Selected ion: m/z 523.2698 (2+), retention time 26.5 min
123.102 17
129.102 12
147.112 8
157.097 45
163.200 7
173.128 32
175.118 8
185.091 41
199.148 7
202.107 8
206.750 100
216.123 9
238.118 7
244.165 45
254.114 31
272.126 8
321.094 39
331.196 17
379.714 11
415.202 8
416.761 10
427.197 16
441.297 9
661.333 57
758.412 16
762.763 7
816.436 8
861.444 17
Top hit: SPSIGWSSPK (prob. 99%)
Mods: none; Elemental formula: C47H72N12O15; Calculated monoisotopic mass: 1044.5240 Da; Error: +1.0 ppm; Intensity explained: 47%; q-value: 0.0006; Protein: Large ribosomal subunit protein eL32 (rpl32e, Q9HH82); Organism: Pyrococcus furiosus; Neutral mass: 1044.525 Da
Interpreted peaks: 129.102: y(1)-H2O, 147.112: y(1), 157.097: a(2), 185.091: b(2), 244.165: y(2), 254.114: b(3)-H2O, 272.126: b(3), 331.196: y(3), 661.333: y(6), 861.444: y(8)

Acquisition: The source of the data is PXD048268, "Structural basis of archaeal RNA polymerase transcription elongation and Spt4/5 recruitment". Sample source (organism): Pyrococcus furiosus. Conditions of this sample: strain: HisOnly; material: His-tag affinity eluate from cell lysate; genotype: plasmid expressing 6xHis-tag only; treatment: pulldown bait: His-tag only (control); time: 12 hours growth; medium: half-strength SME with yeast extract, peptone, pyruvate; setting: 95 °C, anaerobic. The proteins had been digested by trypsin. Data were collected on Q Exactive HF.